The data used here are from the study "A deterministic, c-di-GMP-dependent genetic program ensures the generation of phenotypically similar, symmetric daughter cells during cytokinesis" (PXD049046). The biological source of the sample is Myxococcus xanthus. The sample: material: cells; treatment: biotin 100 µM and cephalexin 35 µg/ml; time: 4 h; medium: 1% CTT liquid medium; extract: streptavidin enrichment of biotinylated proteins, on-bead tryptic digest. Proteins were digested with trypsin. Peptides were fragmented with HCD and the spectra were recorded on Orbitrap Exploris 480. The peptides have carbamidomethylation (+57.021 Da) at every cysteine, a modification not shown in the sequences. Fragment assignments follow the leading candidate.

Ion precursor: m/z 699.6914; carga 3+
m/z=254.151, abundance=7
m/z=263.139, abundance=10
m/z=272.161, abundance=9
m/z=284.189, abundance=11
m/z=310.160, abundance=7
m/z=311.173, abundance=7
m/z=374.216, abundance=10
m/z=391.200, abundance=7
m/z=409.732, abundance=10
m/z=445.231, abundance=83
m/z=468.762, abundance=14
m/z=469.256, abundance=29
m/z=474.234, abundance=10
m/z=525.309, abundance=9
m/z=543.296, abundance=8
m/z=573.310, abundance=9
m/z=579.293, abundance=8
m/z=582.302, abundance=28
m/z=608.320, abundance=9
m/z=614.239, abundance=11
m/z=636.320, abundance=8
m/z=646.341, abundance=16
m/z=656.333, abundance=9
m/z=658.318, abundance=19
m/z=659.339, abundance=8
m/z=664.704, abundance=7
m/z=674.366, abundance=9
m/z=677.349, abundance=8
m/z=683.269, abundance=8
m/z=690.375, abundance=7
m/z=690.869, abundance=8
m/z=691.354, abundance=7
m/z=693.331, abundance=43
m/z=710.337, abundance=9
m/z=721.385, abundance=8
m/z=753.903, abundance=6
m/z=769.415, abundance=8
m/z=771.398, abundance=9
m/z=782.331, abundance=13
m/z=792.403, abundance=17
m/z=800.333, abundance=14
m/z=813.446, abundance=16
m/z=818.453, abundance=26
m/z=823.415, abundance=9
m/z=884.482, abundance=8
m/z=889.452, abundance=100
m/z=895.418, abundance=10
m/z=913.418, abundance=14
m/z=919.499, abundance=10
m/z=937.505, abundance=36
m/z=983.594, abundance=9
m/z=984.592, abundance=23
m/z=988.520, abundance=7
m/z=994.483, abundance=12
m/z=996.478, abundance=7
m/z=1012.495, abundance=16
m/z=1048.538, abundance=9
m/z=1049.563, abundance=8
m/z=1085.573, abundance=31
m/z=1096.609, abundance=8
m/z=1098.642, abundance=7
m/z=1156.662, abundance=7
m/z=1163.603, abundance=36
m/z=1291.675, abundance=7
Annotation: y3 at 374.216; y5 at 636.320; y6 at 693.331; y7 at 792.403; y8 at 889.452; y8 2+ at 445.231; y9 at 988.520; y10 at 1085.573; y10 2+ at 543.296; b5 at 525.309; b9 at 913.418; b10 at 1012.495; b9-H2O at 895.418; b10-H2O at 994.483; internal-PVG at 254.151; internal-PQSEGD at 614.239
First choice: VLPQSEGDSVPVPVGFDAQR, probability 90%
Modifications: none; Elemental formula: C92H145N25O31; Share of listed intensity explained: 40%; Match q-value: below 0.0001; Protein match: DUF2760 domain-containing protein (HNV28_36125, A0A7Y4IQY6); Position in protein: 66-85; Species: Myxococcus xanthus; Precursor neutral mass: 2096.052 Da